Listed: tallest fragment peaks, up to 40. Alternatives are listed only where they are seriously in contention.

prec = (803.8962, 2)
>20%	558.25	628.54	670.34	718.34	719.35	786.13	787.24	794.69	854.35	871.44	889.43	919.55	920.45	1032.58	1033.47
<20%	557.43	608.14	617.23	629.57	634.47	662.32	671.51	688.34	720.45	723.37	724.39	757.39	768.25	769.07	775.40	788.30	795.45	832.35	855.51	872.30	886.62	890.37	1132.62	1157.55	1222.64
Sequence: GPYGTVISNPPYGER (90%)
Mods: none; Chemical formula: C72H107N19O23; Theoretical neutral mass: 1605.7787 Da; Precursor mass error: -0.5 ppm; Measured neutral mass: 1605.778 Da; Stretches of unproven order: G1-V6, P10-R15
Fragment ions:
ion	m/z
y6	718.34
y7	832.35
y8	919.55
y9	1032.58
b7	688.34
b8	775.40
b9	889.43
b7-H2O	670.34
b8-H2O	757.39
b9-H2O	871.44
p-H2O²⁺	794.69
b7-H2O M+1	671.51
y6 M+1	719.35
b9-H2O M+1	872.30
b9 M+1	890.37

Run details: Enzyme used for proteolysis: trypsin. Fragmentation used: CID. Expect fragment mass errors of up to 0.5 m/z.